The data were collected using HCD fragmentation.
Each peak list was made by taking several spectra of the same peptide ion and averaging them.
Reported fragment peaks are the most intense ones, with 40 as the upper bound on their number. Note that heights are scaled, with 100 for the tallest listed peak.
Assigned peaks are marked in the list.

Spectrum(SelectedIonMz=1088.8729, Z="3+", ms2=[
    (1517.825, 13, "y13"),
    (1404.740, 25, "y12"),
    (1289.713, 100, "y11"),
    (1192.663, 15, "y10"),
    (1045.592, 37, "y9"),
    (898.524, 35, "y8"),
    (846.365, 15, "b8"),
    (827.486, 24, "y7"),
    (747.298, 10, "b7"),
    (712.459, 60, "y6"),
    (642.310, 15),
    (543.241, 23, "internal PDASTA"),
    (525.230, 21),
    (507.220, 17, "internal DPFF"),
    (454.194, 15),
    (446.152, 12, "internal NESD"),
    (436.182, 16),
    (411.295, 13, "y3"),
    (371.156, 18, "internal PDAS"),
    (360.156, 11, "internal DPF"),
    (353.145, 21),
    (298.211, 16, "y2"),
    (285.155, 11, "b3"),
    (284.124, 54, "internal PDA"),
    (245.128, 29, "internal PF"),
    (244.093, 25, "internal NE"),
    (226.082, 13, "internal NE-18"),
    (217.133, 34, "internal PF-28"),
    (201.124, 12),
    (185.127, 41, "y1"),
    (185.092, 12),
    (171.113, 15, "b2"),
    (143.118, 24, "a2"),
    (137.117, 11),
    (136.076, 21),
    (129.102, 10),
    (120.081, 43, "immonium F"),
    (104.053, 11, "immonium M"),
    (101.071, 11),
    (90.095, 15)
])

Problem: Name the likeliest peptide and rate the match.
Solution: GINESDMVLM(+15.99)PDASTAVIDPFFADSTLIIR(+10.01) [98%]

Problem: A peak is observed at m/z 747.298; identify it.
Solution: The ion at m/z 747.298 is b7, corresponding to the first 7 residues (GINESDM), charge 1+.

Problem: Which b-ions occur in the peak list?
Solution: b2, b3, b7 and b8.